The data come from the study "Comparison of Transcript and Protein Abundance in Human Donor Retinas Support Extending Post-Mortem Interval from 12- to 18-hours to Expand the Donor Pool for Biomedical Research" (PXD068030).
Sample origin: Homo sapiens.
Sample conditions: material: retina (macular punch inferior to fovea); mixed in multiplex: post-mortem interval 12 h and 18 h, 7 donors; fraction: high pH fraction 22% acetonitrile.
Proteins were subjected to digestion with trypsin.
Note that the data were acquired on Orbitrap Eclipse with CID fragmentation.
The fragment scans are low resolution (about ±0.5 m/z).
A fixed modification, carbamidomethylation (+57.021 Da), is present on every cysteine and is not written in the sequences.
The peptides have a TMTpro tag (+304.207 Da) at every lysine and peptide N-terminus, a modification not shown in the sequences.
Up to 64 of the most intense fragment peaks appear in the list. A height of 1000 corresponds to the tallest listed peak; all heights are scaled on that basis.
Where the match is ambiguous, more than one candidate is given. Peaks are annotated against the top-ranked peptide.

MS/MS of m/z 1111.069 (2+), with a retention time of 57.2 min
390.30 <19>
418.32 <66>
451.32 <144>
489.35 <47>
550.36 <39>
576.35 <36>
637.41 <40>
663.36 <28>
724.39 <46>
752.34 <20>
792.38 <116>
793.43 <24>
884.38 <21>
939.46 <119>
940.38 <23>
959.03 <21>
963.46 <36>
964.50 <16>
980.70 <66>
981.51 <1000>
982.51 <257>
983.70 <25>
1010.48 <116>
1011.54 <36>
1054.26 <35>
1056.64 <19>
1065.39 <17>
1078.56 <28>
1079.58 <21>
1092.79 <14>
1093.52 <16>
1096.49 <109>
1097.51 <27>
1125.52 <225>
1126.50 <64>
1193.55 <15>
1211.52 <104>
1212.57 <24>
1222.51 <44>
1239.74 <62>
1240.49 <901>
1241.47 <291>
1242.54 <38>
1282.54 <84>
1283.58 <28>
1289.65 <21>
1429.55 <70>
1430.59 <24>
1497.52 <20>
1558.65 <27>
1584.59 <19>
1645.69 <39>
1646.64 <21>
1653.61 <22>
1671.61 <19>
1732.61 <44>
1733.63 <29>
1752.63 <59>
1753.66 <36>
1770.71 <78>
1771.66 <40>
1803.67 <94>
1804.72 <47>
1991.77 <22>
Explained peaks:
390.30: a1
418.32: b1
451.32: y1
489.35: b2
550.36: y2
576.35: b3
637.41: y3
663.36: b4
724.39: y4
792.38: b5
793.43: b5 iso1
884.38: y5
939.46: b6
940.38: b6 iso1
963.46: y6-H2O
981.51: y6
982.51: y6 iso1
1010.48: b7
1011.54: b7 iso1
1078.56: y7-H2O
1079.58: y7-H2O iso1
1096.49: y7
1125.52: b8
1126.50: b8 iso1
1193.55: y8-H2O
1211.52: y8
1222.51: b9-H2O
1240.49: b9
1241.47: b9 iso1
1282.54: y9
1283.58: y9 iso1
1429.55: y10
1430.59: y10 iso1
1558.65: y11
1584.59: b12
1645.69: y12
1646.64: y12 iso1
1653.61: b13-H2O
1671.61: b13
1732.61: y13
1733.63: y13 iso1
1752.63: b14-H2O
1753.66: b14-H2O iso1
1770.71: b14
1771.66: b14 iso1
1803.67: y14
1804.72: y14 iso1
Candidate peptides: {"IASSEFADDPCSSVK": "very strong"}
Mods: only the fixed ones; Chemical formula: C83[13C]14H155N19[15N]4O33S; Calculated monoisotopic mass: 2220.1229 Da; Share of listed intensity explained: 91%; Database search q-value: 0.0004; Protein match: Catenin alpha-2 (CTNNA2, P26232)